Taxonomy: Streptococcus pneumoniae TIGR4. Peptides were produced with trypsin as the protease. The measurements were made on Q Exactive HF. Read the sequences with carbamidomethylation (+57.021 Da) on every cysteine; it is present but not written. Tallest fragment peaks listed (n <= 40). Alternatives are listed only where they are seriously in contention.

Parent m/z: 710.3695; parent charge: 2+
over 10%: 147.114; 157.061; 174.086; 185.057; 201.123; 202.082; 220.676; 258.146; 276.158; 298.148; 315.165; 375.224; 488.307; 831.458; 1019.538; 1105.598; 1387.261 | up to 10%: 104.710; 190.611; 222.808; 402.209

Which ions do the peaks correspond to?
147.11	y1
174.09	a2
185.06	b2-NH3
201.12	int LS
202.08	b2
258.15	y2-H2O
276.16	y2
315.17	b3
375.22	y3
488.31	y4

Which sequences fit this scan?
SNLSTSNDIIVEK [near certain]